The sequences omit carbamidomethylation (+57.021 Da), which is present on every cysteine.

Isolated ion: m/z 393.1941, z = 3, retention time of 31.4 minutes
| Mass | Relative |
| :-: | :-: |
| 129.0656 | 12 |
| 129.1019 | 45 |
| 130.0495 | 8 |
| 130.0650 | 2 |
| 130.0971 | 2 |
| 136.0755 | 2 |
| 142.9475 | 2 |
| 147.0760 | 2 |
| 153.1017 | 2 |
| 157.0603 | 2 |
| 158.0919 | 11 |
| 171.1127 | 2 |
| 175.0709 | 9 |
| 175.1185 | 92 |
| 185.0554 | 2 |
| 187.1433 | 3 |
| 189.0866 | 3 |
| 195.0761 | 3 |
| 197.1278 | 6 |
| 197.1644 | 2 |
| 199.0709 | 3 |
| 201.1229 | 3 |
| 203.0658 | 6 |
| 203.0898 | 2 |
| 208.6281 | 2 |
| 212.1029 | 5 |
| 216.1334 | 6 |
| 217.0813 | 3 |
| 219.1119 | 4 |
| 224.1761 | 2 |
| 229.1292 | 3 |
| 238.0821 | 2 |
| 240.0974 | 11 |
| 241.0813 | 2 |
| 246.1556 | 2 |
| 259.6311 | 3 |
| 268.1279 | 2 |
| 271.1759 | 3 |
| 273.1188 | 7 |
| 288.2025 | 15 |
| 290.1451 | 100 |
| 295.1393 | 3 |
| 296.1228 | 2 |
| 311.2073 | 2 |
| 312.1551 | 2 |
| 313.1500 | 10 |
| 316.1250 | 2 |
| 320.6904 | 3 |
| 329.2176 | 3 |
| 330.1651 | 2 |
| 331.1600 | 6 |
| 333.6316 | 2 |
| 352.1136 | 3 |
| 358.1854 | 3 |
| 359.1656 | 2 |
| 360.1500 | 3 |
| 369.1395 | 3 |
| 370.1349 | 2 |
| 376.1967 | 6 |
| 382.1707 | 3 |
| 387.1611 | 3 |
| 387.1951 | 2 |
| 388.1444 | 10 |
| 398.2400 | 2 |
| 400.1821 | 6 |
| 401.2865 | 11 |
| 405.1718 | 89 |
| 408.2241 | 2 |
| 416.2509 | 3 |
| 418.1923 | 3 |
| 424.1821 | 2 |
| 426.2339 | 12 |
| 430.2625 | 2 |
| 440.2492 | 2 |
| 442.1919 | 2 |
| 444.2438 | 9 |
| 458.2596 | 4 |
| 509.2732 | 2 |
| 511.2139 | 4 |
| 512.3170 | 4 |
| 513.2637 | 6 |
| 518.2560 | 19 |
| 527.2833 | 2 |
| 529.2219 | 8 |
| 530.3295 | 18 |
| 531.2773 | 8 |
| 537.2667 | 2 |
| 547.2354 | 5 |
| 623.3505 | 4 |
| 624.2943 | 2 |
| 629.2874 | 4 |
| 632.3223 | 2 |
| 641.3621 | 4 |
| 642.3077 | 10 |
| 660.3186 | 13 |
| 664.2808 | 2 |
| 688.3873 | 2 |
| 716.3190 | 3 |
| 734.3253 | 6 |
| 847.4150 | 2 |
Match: DSKISELDDR (prob. 99%)
Modified residues: none
Error: -1.5 ppm
Share of listed intensity explained: 63%
Bond coverage: 8 of 9
Neutral mass: 1176.560 Da
Peaks accounted for: 158.0919 y(1)-17, 175.0709 a(2), 175.1185 y(1), 185.0554 b(2)-18, 189.0866 SE-28 internal, 199.0709 SE-18 internal, 201.1229 IS internal, 203.0658 b(2), 203.0898 y(3)(2+), 216.1334 SK internal, 217.0813 SE internal, 259.6311 y(4)(2+), 273.1188 y(2)-17, 290.1451 y(2), 311.2073 SKI-18 internal, 312.1551 ISE-18 internal, 313.1500 b(3)-18, 329.2176 SKI internal, 330.1651 ISE internal, 331.1600 b(3), 387.1611 y(3)-18, 388.1444 y(3)-17, 405.1718 y(3), 416.2509 a(4), 426.2339 b(4)-18, 444.2438 b(4), 458.2596 KISE internal, 513.2637 b(5)-18, 518.2560 y(4), 531.2773 b(5), 629.2874 y(5)-18, 632.3223 a(6), 642.3077 b(6)-18, 660.3186 b(6), 716.3190 y(6)-18, 734.3253 y(6), 847.4150 y(7)

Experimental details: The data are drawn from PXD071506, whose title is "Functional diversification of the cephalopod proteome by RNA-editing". Organisms in this study: Homo sapiens and Doryteuthis pealeii. The digest was prepared with trypsin. Instrument: Orbitrap Exploris 480; fragmentation: HCD.